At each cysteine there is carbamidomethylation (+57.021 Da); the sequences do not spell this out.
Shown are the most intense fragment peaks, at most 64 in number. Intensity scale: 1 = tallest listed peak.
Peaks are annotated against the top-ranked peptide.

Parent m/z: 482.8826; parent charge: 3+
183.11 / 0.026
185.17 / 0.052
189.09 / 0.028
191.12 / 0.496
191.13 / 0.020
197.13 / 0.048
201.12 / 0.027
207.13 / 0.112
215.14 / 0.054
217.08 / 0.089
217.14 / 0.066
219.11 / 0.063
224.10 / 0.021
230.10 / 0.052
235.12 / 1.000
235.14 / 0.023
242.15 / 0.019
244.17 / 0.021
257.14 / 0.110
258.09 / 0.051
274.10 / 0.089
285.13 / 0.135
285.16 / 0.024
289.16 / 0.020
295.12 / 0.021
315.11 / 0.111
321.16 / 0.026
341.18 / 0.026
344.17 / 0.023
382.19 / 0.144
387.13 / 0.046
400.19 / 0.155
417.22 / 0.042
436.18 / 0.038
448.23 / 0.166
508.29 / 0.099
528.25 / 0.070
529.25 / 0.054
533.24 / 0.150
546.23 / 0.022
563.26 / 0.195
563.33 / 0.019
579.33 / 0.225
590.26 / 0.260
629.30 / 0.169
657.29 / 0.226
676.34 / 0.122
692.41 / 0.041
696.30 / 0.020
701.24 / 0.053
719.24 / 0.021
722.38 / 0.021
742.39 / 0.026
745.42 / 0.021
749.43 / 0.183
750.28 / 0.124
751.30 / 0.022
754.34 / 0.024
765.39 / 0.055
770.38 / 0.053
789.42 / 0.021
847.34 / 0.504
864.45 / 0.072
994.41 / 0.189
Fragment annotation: {"a(2)": 191.12, "b(2)": 219.11, "int(PCG)": 315.11, "int(FPH)": 382.19, "int(PCE)": 387.13, "y(3)": 436.18, "y(4)": 533.24, "y(5)": 590.26, "int(PHFPCG)": 696.30, "int(PCGPCE)": 701.24, "y(6)": 750.28, "y(7)": 847.34, "y(8)": 994.41}
Candidates, best first:
  AFPHFPCGPCEK, 99%
Modifications: only the fixed ones
Calculated monoisotopic mass: 1445.6220 Da
Error: +2.7 ppm
Bonds covered: 7 of 11
Protein: 6-phosphogluconate dehydrogenase, decarboxylating (LMXM_34_3340, E9B6L3)
Probable second peptide in the scan: TDGLAGLYR, 2+, precursor 483.26. Ions: b(2) 217.08, b(3) 274.10, y(4) 508.29, y(5) 579.33, y(6) 692.41, y(7) 749.43, y(8) 864.45

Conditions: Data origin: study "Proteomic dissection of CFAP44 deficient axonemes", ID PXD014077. The material is from Leishmania mexicana MHOM/GT/2001/U1103. Experimental condition: strain: MHOM/GT/2001/U1103 Cas9 T7; material: flagellar skeletons (axonemes) of promastigotes; genotype: parental (Cas9 T7); extract: detergent- and salt-insoluble flagellar skeleton fraction. Digestion: trypsin. Spectra were acquired by HCD fragmentation; the instrument was Q Exactive.